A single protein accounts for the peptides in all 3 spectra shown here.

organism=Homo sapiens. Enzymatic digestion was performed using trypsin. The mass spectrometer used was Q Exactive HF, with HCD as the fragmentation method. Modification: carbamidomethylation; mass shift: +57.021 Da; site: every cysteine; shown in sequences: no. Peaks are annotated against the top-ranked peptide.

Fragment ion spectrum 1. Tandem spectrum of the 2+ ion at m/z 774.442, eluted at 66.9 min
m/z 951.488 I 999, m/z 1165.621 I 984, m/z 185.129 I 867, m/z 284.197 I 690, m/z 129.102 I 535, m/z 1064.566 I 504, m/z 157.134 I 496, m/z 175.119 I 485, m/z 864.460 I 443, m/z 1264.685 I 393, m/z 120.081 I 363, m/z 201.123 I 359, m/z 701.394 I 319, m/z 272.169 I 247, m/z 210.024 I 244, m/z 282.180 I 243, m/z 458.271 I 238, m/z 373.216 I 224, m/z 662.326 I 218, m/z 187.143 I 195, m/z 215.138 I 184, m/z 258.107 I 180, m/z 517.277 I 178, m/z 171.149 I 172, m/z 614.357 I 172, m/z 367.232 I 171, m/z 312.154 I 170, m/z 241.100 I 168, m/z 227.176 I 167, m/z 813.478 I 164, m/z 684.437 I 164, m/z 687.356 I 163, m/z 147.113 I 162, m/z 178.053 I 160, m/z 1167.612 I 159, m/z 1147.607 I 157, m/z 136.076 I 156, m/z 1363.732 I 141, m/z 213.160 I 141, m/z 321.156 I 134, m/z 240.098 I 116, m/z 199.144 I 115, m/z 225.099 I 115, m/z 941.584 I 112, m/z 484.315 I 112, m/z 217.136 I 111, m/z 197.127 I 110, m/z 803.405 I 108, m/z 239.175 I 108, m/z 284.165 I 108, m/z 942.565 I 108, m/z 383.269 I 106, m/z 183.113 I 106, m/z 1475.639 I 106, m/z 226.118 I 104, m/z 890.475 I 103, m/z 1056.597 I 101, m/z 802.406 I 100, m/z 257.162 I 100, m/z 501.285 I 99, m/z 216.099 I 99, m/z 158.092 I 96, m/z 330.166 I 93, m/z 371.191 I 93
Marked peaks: 175.119 y(1)+ +R | 272.169 y(2)+ +P | 373.216 y(3)+ +T | 501.285 y(4)+ +Q | 614.357 y(5)+ +L | 701.394 y(6)+ +S | 864.460 y(7)+ +Y | 951.488 y(8)+ +S | 1064.566 y(9)+ +L | 1165.621 y(10)+ +T | 1264.685 y(11)+ +V | 1363.732 y(12)+ +V | 185.129 b(2)+ +AI | 284.197 b(3)+ +V | 383.269 b(4)+ +V | 484.315 b(5)+ +T | 684.437 b(7)+ +LS | 158.092 y(1)-NH3+ | 1147.607 y(10)-H2O+ | 157.134 a(2)+ | 171.149 internal-VV-CO | 183.113 internal-VT-H2O | 187.143 internal-TL-CO | 197.127 internal-TL-H2O | 199.144 internal-VV | 201.123 internal-VT | 213.160 internal-IV | 215.138 internal-TL | 136.076 Y immonium
Putative peptide: AIVVTLSYSLQTPR
Confidence: 0.99

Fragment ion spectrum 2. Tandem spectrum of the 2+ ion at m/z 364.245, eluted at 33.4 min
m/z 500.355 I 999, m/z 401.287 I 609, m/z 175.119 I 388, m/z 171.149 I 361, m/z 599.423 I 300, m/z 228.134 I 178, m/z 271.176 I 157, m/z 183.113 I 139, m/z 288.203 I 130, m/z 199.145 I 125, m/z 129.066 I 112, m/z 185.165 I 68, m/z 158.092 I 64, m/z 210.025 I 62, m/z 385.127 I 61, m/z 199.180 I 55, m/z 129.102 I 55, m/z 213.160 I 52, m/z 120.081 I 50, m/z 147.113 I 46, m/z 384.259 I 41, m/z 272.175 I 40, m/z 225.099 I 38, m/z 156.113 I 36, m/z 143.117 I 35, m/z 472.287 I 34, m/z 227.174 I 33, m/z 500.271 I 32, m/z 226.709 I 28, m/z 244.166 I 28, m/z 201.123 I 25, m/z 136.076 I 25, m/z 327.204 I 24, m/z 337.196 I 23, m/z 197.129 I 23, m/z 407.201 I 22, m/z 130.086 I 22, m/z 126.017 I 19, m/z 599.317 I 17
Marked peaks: 175.119 y(1)+ +R | 288.203 y(2)+ +L | 401.287 y(3)+ +I | 500.355 y(4)+ +V | 599.423 y(5)+ +V | 129.066 b(2)+ +GA | 228.134 b(3)+ +V | 327.204 b(4)+ +V | 158.092 y(1)-NH3+ | 271.176 y(2)-NH3+ | 384.259 y(3)-NH3+ | 171.149 internal-VV-CO | 185.165 internal-VI-CO | 199.145 internal-VV | 199.180 internal-IL-CO | 213.160 internal-VI | 227.174 internal-IL
Putative peptide: GAVVILR
Confidence: 0.99

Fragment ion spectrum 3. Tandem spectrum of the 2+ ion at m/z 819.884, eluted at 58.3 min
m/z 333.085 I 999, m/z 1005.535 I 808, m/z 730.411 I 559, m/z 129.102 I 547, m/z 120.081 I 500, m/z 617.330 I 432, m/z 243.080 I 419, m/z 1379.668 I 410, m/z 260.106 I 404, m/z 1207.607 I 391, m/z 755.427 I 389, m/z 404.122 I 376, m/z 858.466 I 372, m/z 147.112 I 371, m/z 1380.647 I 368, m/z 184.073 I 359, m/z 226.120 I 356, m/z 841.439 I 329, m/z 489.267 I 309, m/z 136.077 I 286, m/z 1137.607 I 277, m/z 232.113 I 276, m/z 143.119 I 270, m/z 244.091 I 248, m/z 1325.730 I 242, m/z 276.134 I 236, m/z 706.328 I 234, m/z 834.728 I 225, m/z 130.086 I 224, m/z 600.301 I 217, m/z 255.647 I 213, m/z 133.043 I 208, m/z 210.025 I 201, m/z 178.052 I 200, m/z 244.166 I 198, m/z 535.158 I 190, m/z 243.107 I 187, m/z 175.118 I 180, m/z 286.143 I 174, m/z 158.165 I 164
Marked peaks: 147.112 y(1)+ +K | 489.267 y(4)+ +ENV | 617.330 y(5)+ +Q | 730.411 y(6)+ +L | 858.466 y(7)+ +Q | 1005.535 y(8)+ +F | 1207.607 y(10)+ +AM | 1379.668 y(12)+ +GD | 260.106 b(2)+ +VC | 129.102 y(1)-H2O+ | 130.086 y(1)-NH3+ | 600.301 y(5)-NH3+ | 841.439 y(7)-NH3+ | 232.113 a(2)+ | 244.091 internal-EN | 276.134 internal-FQ | 333.085 internal-CGD | 404.122 internal-CGDA | 120.081 F immonium | 133.043 C(cam) immonium
Putative peptide: VCGDAMFQLQENVK
Confidence: 0.99

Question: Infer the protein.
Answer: Integrin alpha-7 (ITGA7, Q13683).

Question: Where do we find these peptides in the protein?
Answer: GAVVILR (336-342), VCGDAMFQLQENVK (614-627), AIVVTLSYSLQTPR (632-645).

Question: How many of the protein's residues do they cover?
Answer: They cover 35 of 1181 residues (3%).